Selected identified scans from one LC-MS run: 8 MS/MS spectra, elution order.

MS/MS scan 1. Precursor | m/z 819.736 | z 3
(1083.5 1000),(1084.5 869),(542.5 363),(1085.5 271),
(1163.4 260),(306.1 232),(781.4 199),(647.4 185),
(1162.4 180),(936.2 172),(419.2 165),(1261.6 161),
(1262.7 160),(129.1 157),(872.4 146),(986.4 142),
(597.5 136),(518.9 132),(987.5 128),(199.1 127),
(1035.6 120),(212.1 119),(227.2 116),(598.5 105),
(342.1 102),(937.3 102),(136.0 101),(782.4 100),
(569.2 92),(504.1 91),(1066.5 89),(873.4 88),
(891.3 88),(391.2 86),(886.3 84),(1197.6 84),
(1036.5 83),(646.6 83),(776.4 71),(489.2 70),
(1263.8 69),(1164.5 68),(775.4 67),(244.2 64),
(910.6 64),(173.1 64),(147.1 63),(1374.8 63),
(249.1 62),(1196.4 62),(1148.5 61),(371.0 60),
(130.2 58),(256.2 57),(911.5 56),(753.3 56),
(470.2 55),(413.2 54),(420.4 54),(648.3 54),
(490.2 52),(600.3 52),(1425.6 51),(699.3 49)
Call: IIDKEGDDFEVIPNSNFYVSR, 0.90
Annotated peaks:
(1083.5 1000) = y9,(1084.5 869) = y9 iso1,(542.5 363) = y9²⁺,(1085.5 271) = ?,
(1163.4 260) = ?,(306.1 232) = ?,(781.4 199) = ?,(647.4 185) = ?,
(1162.4 180) = b10,(936.2 172) = ?,(419.2 165) = ?,(1261.6 161) = b11,
(1262.7 160) = b11 iso1,(129.1 157) = ?,(872.4 146) = y7,(986.4 142) = y8,
(597.5 136) = ?,(518.9 132) = ?,(987.5 128) = ?,(199.1 127) = a2,
(1035.6 120) = ?,(212.1 119) = ?,(227.2 116) = b2,(598.5 105) = ?,
(342.1 102) = b3,(937.3 102) = ?,(136.0 101) = Imm-Y,(782.4 100) = ?,
(569.2 92) = ?,(504.1 91) = ?,(1066.5 89) = y9-NH3,(873.4 88) = y7 iso1,
(891.3 88) = ?,(391.2 86) = ?,(886.3 84) = b8,(1197.6 84) = ?,
(1036.5 83) = ?,(646.6 83) = ?,(776.4 71) = ?,(489.2 70) = ?,
(1263.8 69) = ?,(1164.5 68) = ?,(775.4 67) = ?,(244.2 64) = y2-H2O,
(910.6 64) = ?,(173.1 64) = ?,(147.1 63) = ?,(1374.8 63) = b12,
(249.1 62) = ?,(1196.4 62) = y10,(1148.5 61) = ?,(371.0 60) = ?,
(130.2 58) = ?,(256.2 57) = ?,(911.5 56) = ?,(753.3 56) = b7-H2O,
(470.2 55) = b4,(413.2 54) = ?,(420.4 54) = ?,(648.3 54) = ?,
(490.2 52) = ?,(600.3 52) = ?,(1425.6 51) = ?,(699.3 49) = ?

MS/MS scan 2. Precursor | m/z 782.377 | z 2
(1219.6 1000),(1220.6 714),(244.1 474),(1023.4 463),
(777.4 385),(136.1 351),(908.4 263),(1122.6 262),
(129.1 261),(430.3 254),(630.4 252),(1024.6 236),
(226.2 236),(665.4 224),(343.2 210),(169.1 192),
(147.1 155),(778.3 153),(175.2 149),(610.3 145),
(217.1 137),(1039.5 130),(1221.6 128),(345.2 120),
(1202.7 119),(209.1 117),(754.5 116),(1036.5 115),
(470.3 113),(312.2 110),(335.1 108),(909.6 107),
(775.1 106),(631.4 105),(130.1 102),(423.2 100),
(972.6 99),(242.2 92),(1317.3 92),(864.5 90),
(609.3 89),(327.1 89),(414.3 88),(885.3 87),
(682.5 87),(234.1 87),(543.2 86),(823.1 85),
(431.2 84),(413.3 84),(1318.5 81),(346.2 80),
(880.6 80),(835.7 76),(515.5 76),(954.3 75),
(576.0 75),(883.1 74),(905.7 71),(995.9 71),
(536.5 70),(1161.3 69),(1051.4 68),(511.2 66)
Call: TDQPVDMFSLSPAR, 0.99
Annotated peaks:
(1219.6 1000) = y11,(1220.6 714) = y11 iso1,(244.1 474) = ?,(1023.4 463) = y9,
(777.4 385) = y7,(136.1 351) = ?,(908.4 263) = y8,(1122.6 262) = y10,
(129.1 261) = ?,(430.3 254) = y4,(630.4 252) = y6,(1024.6 236) = y9 iso1,
(226.2 236) = ?,(665.4 224) = ?,(343.2 210) = y3,(169.1 192) = ?,
(147.1 155) = ?,(778.3 153) = y7 iso1,(175.2 149) = y1,(610.3 145) = y11²⁺,
(217.1 137) = b2,(1039.5 130) = ?,(1221.6 128) = ?,(345.2 120) = b3,
(1202.7 119) = ?,(209.1 117) = ?,(754.5 116) = ?,(1036.5 115) = ?,
(470.3 113) = ?,(312.2 110) = ?,(335.1 108) = ?,(909.6 107) = y8 iso1,
(775.1 106) = ?,(631.4 105) = y6 iso1,(130.1 102) = ?,(423.2 100) = ?,
(972.6 99) = ?,(242.2 92) = ?,(1317.3 92) = ?,(864.5 90) = ?,
(609.3 89) = ?,(327.1 89) = b3-H2O,(414.3 88) = a4,(885.3 87) = ?,
(682.5 87) = ?,(234.1 87) = ?,(543.2 86) = ?,(823.1 85) = ?,
(431.2 84) = y4 iso1,(413.3 84) = y4-NH3,(1318.5 81) = b12,(346.2 80) = ?,
(880.6 80) = ?,(835.7 76) = ?,(515.5 76) = ?,(954.3 75) = ?,
(576.0 75) = ?,(883.1 74) = ?,(905.7 71) = ?,(995.9 71) = ?,
(536.5 70) = ?,(1161.3 69) = ?,(1051.4 68) = ?,(511.2 66) = ?

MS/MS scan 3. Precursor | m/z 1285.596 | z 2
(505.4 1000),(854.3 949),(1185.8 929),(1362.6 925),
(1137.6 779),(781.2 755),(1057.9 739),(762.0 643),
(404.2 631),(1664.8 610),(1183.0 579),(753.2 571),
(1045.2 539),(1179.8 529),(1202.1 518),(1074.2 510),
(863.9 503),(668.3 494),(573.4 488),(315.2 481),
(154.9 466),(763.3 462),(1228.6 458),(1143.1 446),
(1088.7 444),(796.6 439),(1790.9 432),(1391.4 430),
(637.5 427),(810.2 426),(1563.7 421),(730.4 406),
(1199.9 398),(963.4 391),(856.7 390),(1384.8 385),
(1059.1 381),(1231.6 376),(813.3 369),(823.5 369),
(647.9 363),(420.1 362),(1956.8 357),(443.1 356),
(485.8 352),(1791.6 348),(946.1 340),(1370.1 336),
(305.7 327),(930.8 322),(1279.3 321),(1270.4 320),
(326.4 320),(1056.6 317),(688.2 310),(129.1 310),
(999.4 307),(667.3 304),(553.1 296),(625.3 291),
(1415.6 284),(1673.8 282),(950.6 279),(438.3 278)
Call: AEGPTPDIVQEAYESEAYDTGISK, 0.90
Annotated peaks:
(505.4 1000) = y5,(854.3 949) = ?,(1185.8 929) = y22²⁺,(1362.6 925) = y12,
(1137.6 779) = b11,(781.2 755) = ?,(1057.9 739) = y19²⁺,(762.0 643) = ?,
(404.2 631) = y4,(1664.8 610) = ?,(1183.0 579) = ?,(753.2 571) = ?,
(1045.2 539) = ?,(1179.8 529) = ?,(1202.1 518) = ?,(1074.2 510) = ?,
(863.9 503) = ?,(668.3 494) = b7,(573.4 488) = ?,(315.2 481) = ?,
(154.9 466) = ?,(763.3 462) = b8-H2O,(1228.6 458) = ?,(1143.1 446) = ?,
(1088.7 444) = ?,(796.6 439) = ?,(1790.9 432) = ?,(1391.4 430) = ?,
(637.5 427) = ?,(810.2 426) = ?,(1563.7 421) = ?,(730.4 406) = ?,
(1199.9 398) = ?,(963.4 391) = ?,(856.7 390) = ?,(1384.8 385) = ?,
(1059.1 381) = ?,(1231.6 376) = ?,(813.3 369) = ?,(823.5 369) = ?,
(647.9 363) = ?,(420.1 362) = ?,(1956.8 357) = ?,(443.1 356) = ?,
(485.8 352) = ?,(1791.6 348) = ?,(946.1 340) = ?,(1370.1 336) = ?,
(305.7 327) = ?,(930.8 322) = ?,(1279.3 321) = ?,(1270.4 320) = ?,
(326.4 320) = ?,(1056.6 317) = ?,(688.2 310) = ?,(129.1 310) = y1-H2O,
(999.4 307) = ?,(667.3 304) = ?,(553.1 296) = ?,(625.3 291) = ?,
(1415.6 284) = y13-H2O,(1673.8 282) = y15-NH3,(950.6 279) = ?,(438.3 278) = b5-H2O

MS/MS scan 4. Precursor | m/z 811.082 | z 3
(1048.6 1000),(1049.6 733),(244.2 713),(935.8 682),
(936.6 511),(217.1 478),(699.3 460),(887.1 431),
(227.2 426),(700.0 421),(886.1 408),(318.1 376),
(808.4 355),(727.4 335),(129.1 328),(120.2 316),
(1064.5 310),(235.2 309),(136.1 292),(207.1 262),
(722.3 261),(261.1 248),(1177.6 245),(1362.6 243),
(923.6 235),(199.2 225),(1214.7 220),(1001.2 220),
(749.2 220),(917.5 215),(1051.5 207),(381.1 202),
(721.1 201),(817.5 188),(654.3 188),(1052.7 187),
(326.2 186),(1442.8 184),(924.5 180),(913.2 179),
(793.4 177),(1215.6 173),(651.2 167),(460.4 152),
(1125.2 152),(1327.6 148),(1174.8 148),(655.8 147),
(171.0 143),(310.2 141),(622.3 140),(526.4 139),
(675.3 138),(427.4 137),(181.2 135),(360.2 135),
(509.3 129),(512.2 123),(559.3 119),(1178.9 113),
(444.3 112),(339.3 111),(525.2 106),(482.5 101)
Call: FSTPEVSLQDIYKDWIQHPK, 0.99
Annotated peaks:
(1048.6 1000) = y17²⁺,(1049.6 733) = ?,(244.2 713) = y2,(935.8 682) = y15²⁺,
(936.6 511) = ?,(217.1 478) = b2-H2O or b4²⁺,(699.3 460) = ?,(887.1 431) = ?,
(227.2 426) = ?,(700.0 421) = ?,(886.1 408) = y14²⁺,(318.1 376) = b3-H2O,
(808.4 355) = y6,(727.4 335) = ?,(129.1 328) = y1-H2O,(120.2 316) = Imm-F,
(1064.5 310) = ?,(235.2 309) = b2,(136.1 292) = Imm-Y,(207.1 262) = a2,
(722.3 261) = y11²⁺,(261.1 248) = ?,(1177.6 245) = ?,(1362.6 243) = b12-H2O,
(923.6 235) = y7,(199.2 225) = ?,(1214.7 220) = y9,(1001.2 220) = ?,
(749.2 220) = ?,(917.5 215) = ?,(1051.5 207) = y8,(381.1 202) = y3,
(721.1 201) = ?,(817.5 188) = ?,(654.3 188) = ?,(1052.7 187) = ?,
(326.2 186) = ?,(1442.8 184) = y11,(924.5 180) = ?,(913.2 179) = ?,
(793.4 177) = ?,(1215.6 173) = y9 iso1,(651.2 167) = ?,(460.4 152) = ?,
(1125.2 152) = ?,(1327.6 148) = y10,(1174.8 148) = ?,(655.8 147) = ?,
(171.0 143) = ?,(310.2 141) = ?,(622.3 140) = y5,(526.4 139) = y8²⁺,
(675.3 138) = ?,(427.4 137) = ?,(181.2 135) = ?,(360.2 135) = ?,
(509.3 129) = y4,(512.2 123) = ?,(559.3 119) = ?,(1178.9 113) = ?,
(444.3 112) = ?,(339.3 111) = ?,(525.2 106) = ?,(482.5 101) = ?

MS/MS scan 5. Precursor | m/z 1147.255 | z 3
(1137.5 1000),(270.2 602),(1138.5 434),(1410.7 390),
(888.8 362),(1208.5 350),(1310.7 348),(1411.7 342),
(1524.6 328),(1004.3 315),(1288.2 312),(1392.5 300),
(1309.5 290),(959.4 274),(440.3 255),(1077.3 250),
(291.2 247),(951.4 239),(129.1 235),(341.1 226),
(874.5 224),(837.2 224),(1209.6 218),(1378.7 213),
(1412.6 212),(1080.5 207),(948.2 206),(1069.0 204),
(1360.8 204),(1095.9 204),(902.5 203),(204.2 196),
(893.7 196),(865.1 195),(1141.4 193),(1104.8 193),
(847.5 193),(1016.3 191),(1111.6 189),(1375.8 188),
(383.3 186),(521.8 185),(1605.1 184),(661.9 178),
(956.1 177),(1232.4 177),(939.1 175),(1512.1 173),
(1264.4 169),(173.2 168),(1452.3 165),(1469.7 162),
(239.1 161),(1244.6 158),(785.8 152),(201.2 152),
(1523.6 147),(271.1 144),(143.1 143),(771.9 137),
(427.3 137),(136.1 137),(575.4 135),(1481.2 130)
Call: GLVLGVYEKEKEEESLILTTAGENFDNAVSGK, 0.99
Annotated peaks:
(1137.5 1000) = y11,(270.2 602) = b3,(1138.5 434) = y11 iso1,(1410.7 390) = y14,
(888.8 362) = ?,(1208.5 350) = y12,(1310.7 348) = ?,(1411.7 342) = y14 iso1,
(1524.6 328) = ?,(1004.3 315) = ?,(1288.2 312) = ?,(1392.5 300) = ?,
(1309.5 290) = y13,(959.4 274) = b17²⁺ or b9,(440.3 255) = b5,(1077.3 250) = ?,
(291.2 247) = y3,(951.4 239) = y9,(129.1 235) = y1-H2O,(341.1 226) = ?,
(874.5 224) = ?,(837.2 224) = ?,(1209.6 218) = y12 iso1,(1378.7 213) = ?,
(1412.6 212) = ?,(1080.5 207) = y10,(948.2 206) = ?,(1069.0 204) = ?,
(1360.8 204) = y25-H2O²⁺,(1095.9 204) = ?,(902.5 203) = b16²⁺,(204.2 196) = y2,
(893.7 196) = b16-H2O²⁺,(865.1 195) = ?,(1141.4 193) = prec-H2O³⁺,(1104.8 193) = ?,
(847.5 193) = ?,(1016.3 191) = ?,(1111.6 189) = ?,(1375.8 188) = b25²⁺,
(383.3 186) = b4,(521.8 185) = ?,(1605.1 184) = ?,(661.9 178) = ?,
(956.1 177) = b26³⁺,(1232.4 177) = ?,(939.1 175) = ?,(1512.1 173) = ?,
(1264.4 169) = ?,(173.2 168) = ?,(1452.3 165) = ?,(1469.7 162) = ?,
(239.1 161) = ?,(1244.6 158) = ?,(785.8 152) = ?,(201.2 152) = ?,
(1523.6 147) = y15,(271.1 144) = ?,(143.1 143) = a2,(771.9 137) = ?,
(427.3 137) = ?,(136.1 137) = Imm-Y,(575.4 135) = y6,(1481.2 130) = b27-H2O²⁺

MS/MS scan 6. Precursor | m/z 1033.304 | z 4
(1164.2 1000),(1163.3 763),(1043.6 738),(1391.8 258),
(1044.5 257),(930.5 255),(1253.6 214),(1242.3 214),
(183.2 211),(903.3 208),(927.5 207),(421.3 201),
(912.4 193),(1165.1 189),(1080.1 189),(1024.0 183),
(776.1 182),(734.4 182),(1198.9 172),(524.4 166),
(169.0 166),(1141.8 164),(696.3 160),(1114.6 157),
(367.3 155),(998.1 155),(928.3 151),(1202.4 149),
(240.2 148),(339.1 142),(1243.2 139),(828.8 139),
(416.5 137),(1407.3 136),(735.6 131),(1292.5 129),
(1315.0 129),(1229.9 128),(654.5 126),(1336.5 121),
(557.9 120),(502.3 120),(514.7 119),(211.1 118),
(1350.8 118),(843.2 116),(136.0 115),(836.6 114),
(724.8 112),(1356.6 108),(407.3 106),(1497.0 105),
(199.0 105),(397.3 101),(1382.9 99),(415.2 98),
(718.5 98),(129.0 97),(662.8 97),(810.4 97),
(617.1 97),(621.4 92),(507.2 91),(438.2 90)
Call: QNAPIPLPVPLPLPTVSAPAAPTSEPSTTTAPKEEKPEEK, 0.90
Annotated peaks:
(1164.2 1000) = ?,(1163.3 763) = y22²⁺,(1043.6 738) = y19²⁺,(1391.8 258) = ?,
(1044.5 257) = ?,(930.5 255) = b9,(1253.6 214) = ?,(1242.3 214) = y24²⁺,
(183.2 211) = ?,(903.3 208) = ?,(927.5 207) = ?,(421.3 201) = ?,
(912.4 193) = ?,(1165.1 189) = ?,(1080.1 189) = ?,(1024.0 183) = ?,
(776.1 182) = ?,(734.4 182) = b7,(1198.9 172) = y23²⁺,(524.4 166) = b5,
(169.0 166) = ?,(1141.8 164) = ?,(696.3 160) = ?,(1114.6 157) = y21²⁺,
(367.3 155) = ?,(998.1 155) = ?,(928.3 151) = ?,(1202.4 149) = ?,
(240.2 148) = ?,(339.1 142) = ?,(1243.2 139) = ?,(828.8 139) = ?,
(416.5 137) = ?,(1407.3 136) = ?,(735.6 131) = ?,(1292.5 129) = ?,
(1315.0 129) = ?,(1229.9 128) = ?,(654.5 126) = ?,(1336.5 121) = ?,
(557.9 120) = ?,(502.3 120) = y4,(514.7 119) = ?,(211.1 118) = ?,
(1350.8 118) = b13,(843.2 116) = ?,(136.0 115) = ?,(836.6 114) = y15²⁺,
(724.8 112) = ?,(1356.6 108) = ?,(407.3 106) = ?,(1497.0 105) = ?,
(199.0 105) = ?,(397.3 101) = ?,(1382.9 99) = ?,(415.2 98) = ?,
(718.5 98) = ?,(129.0 97) = y1-H2O,(662.8 97) = ?,(810.4 97) = ?,
(617.1 97) = ?,(621.4 92) = b6,(507.2 91) = b5-NH3,(438.2 90) = ?

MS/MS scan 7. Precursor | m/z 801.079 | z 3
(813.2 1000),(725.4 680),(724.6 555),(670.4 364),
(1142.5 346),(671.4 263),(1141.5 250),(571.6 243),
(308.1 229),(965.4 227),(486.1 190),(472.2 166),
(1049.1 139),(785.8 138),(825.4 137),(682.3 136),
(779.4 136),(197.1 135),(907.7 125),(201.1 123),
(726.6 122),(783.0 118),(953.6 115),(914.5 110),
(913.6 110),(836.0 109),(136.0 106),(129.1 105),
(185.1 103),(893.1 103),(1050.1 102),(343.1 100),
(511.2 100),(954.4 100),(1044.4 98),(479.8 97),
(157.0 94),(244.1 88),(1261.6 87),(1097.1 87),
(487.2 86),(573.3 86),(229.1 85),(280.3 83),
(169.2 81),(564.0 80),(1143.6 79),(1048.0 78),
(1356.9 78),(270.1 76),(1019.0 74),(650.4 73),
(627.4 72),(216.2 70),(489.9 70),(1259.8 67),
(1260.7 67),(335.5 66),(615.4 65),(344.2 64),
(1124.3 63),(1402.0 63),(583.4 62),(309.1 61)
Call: ASPSSVDPVIPPIPMNEPPPGFR, 0.90
Annotated peaks:
(813.2 1000) = ?,(725.4 680) = ?,(724.6 555) = y13²⁺,(670.4 364) = y6,
(1142.5 346) = ?,(671.4 263) = ?,(1141.5 250) = y10,(571.6 243) = y10²⁺,
(308.1 229) = ?,(965.4 227) = ?,(486.1 190) = ?,(472.2 166) = ?,
(1049.1 139) = ?,(785.8 138) = ?,(825.4 137) = ?,(682.3 136) = ?,
(779.4 136) = ?,(197.1 135) = ?,(907.7 125) = ?,(201.1 123) = ?,
(726.6 122) = ?,(783.0 118) = ?,(953.6 115) = b10,(914.5 110) = ?,
(913.6 110) = y8,(836.0 109) = ?,(136.0 106) = ?,(129.1 105) = ?,
(185.1 103) = ?,(893.1 103) = ?,(1050.1 102) = ?,(343.1 100) = b4,
(511.2 100) = b6-H2O,(954.4 100) = ?,(1044.4 98) = y9,(479.8 97) = ?,
(157.0 94) = y1-H2O,(244.1 88) = ?,(1261.6 87) = ?,(1097.1 87) = ?,
(487.2 86) = ?,(573.3 86) = y5,(229.1 85) = ?,(280.3 83) = ?,
(169.2 81) = ?,(564.0 80) = ?,(1143.6 79) = ?,(1048.0 78) = ?,
(1356.9 78) = ?,(270.1 76) = ?,(1019.0 74) = ?,(650.4 73) = ?,
(627.4 72) = ?,(216.2 70) = ?,(489.9 70) = ?,(1259.8 67) = ?,
(1260.7 67) = ?,(335.5 66) = ?,(615.4 65) = ?,(344.2 64) = ?,
(1124.3 63) = ?,(1402.0 63) = ?,(583.4 62) = ?,(309.1 61) = ?

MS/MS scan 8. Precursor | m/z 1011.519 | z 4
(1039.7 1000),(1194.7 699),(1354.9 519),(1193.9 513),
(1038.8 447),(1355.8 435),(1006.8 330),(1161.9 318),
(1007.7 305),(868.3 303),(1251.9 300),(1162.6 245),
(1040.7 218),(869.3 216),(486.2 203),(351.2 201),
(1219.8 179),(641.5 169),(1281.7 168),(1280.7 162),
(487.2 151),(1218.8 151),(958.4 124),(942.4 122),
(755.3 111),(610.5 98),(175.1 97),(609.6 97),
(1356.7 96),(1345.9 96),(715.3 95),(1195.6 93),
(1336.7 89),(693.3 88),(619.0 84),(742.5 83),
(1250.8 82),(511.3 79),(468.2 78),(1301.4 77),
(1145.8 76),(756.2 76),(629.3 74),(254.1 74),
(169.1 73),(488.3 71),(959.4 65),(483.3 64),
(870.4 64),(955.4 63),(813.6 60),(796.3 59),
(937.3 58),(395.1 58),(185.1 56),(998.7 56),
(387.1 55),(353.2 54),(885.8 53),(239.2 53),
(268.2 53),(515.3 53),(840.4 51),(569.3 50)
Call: THSSLGGDIPAVTVPDSSLSKPEEEQTPLQEALNQLVR, 0.90
Annotated peaks:
(1039.7 1000) = ?,(1194.7 699) = ?,(1354.9 519) = y24²⁺,(1193.9 513) = ?,
(1038.8 447) = ?,(1355.8 435) = ?,(1006.8 330) = prec-H2O⁴⁺,(1161.9 318) = y20²⁺,
(1007.7 305) = ?,(868.3 303) = b9,(1251.9 300) = ?,(1162.6 245) = ?,
(1040.7 218) = ?,(869.3 216) = b9 iso1,(486.2 203) = ?,(351.2 201) = ?,
(1219.8 179) = b35³⁺,(641.5 169) = ?,(1281.7 168) = ?,(1280.7 162) = y11,
(487.2 151) = ?,(1218.8 151) = ?,(958.4 124) = ?,(942.4 122) = y8,
(755.3 111) = b8,(610.5 98) = ?,(175.1 97) = y1,(609.6 97) = ?,
(1356.7 96) = ?,(1345.9 96) = y24-H2O²⁺,(715.3 95) = ?,(1195.6 93) = ?,
(1336.7 89) = ?,(693.3 88) = ?,(619.0 84) = b13²⁺,(742.5 83) = y6,
(1250.8 82) = ?,(511.3 79) = ?,(468.2 78) = ?,(1301.4 77) = ?,
(1145.8 76) = ?,(756.2 76) = ?,(629.3 74) = y5,(254.1 74) = ?,
(169.1 73) = ?,(488.3 71) = ?,(959.4 65) = ?,(483.3 64) = b10²⁺,
(870.4 64) = ?,(955.4 63) = ?,(813.6 60) = y7,(796.3 59) = ?,
(937.3 58) = ?,(395.1 58) = b4-H2O,(185.1 56) = ?,(998.7 56) = ?,
(387.1 55) = y3,(353.2 54) = ?,(885.8 53) = ?,(239.2 53) = b2,
(268.2 53) = ?,(515.3 53) = y4,(840.4 51) = a9,(569.3 50) = ?

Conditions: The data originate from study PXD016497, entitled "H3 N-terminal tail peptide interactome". The origin of the sample is Xenopus laevis. Recorded for this sample: material: egg extract; extract: biotinylated H3.3 N-terminal tail peptide pull-down, streptavidin beads. Proteins were digested with trypsin. Acquired on Orbitrap Fusion with HCD. Low-resolution MS/MS; allow 0.5 m/z on fragment masses.